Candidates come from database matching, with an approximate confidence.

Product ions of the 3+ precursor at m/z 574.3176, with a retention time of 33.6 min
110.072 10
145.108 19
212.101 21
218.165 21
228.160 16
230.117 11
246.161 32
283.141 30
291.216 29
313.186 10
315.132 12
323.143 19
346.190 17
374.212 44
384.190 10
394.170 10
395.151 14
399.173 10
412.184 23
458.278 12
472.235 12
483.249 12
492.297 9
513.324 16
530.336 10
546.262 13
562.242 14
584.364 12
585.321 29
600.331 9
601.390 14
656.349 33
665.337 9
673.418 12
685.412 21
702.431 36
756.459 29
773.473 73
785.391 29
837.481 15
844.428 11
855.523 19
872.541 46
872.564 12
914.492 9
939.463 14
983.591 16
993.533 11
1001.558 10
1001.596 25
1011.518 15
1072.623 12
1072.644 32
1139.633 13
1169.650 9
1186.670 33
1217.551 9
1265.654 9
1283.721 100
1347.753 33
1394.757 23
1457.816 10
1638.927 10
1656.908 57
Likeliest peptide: [iTRAQ4plex]-TQPNAEVATAM[Oxidation]RK[iTRAQ4plex]
Match probability: 0.99
Mods: an iTRAQ 4-plex tag on the N-terminus, oxidation on M11 and an iTRAQ 4-plex tag on K13
Theoretical neutral mass: 1719.9181 Da
Share of listed intensity explained: 37%
Bond coverage: 7 of 12
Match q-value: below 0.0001
Taxon: Acidithiobacillus ferrooxidans
Neutral mass: 1719.931 Da
Residues whose order the peaks leave open: P3-N4, A8-R12
Marked peaks:
110.072 10 unknown
145.108 19 unknown
212.101 21 unknown
218.165 21 a1
228.160 16 unknown
230.117 11 unknown
246.161 32 b1
283.141 30 unknown
291.216 29 y1
313.186 10 unknown
315.132 12 unknown
323.143 19 unknown
346.190 17 unknown
374.212 44 b2
384.190 10 unknown
394.170 10 unknown
395.151 14 unknown
399.173 10 unknown
412.184 23 unknown
458.278 12 unknown
472.235 12 unknown
483.249 12 unknown
492.297 9 unknown
513.324 16 unknown
530.336 10 unknown
546.262 13 unknown
562.242 14 unknown
584.364 12 unknown
585.321 29 b4
600.331 9 unknown
601.390 14 y4-CH4SO
656.349 33 b5
665.337 9 unknown
673.418 12 unknown
685.412 21 unknown
702.431 36 unknown
756.459 29 unknown
773.473 73 y6-CH4SO
785.391 29 b6
837.481 15 y6
844.428 11 unknown
855.523 19 unknown
872.541 46 unknown
872.564 12 unknown
914.492 9 unknown
939.463 14 unknown
983.591 16 unknown
993.533 11 unknown
1001.558 10 unknown
1001.596 25 y8-CH4SO
1011.518 15 unknown
1072.623 12 y9-CH4SO
1072.644 32 unknown
1139.633 13 unknown
1169.650 9 unknown
1186.670 33 y10-CH4SO
1217.551 9 unknown
1265.654 9 unknown
1283.721 100 y11-CH4SO
1347.753 33 unknown
1394.757 23 unknown
1457.816 10 unknown
1638.927 10 unknown
1656.908 57 unknown

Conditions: Derived from Acidithiobacillus ferrooxidans ATCC 53993. Conditions of this sample: strain: ATCC 53993; material: cells; itraq mix: control (114), adapted to 100 mM CdSO4 (115), 60 min shock in 75 mM CdSO4 (116). Digestion was done with trypsin. Acquisition was done on TripleTOF 5600.